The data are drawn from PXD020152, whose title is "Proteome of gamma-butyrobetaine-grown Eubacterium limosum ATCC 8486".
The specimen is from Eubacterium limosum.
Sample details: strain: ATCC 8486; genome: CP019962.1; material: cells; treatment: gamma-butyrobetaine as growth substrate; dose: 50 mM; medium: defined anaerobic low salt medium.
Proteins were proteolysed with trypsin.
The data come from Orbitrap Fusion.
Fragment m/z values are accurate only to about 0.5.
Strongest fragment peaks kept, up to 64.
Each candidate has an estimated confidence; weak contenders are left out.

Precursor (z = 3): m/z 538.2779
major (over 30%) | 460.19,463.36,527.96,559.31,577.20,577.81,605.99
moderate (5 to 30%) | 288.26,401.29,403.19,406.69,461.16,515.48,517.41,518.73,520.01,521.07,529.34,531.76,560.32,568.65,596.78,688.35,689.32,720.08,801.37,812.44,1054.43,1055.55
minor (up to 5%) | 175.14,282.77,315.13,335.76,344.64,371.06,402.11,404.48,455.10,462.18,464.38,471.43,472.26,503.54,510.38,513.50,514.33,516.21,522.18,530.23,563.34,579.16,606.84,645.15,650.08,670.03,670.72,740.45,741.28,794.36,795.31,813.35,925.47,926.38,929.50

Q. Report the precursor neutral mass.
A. That works out to 1611.812 Da: (m/z − 1.00728) × 3.

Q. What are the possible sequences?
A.
- QSVPEEAALEVGDIR [99%]

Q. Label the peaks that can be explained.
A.
| m/z | ion |
|---|---|
| 460.19 | y4 |
| 577.20 | b11^2+ |
| 527.96 | b10^2+ |
| 463.36 | b9^2+ |
| 559.31 | y5 |
| 605.99 | b12^2+ |
| 403.19 | y3 |
| 461.16 | y4 isotope |
| 688.35 | y6 |
| 812.44 | b8 |
| 720.08 | b14^2+ |
| 406.69 | b8^2+ |
| 288.26 | y2 |
| 1054.43 | b10 |
| 801.37 | y7 |
| 401.29 | y7^2+ |
| 560.32 | y5 isotope |
| 518.73 | b10-18^2+ |
| 596.78 | b12-18^2+ |
| 741.28 | b7 |
| 925.47 | b9 |
| 813.35 | b8 isotope |
| 344.64 | y6^2+ |
| 175.14 | y1 |
| 315.13 | b3 |
| 794.36 | b8-18 |

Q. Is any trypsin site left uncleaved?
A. None present.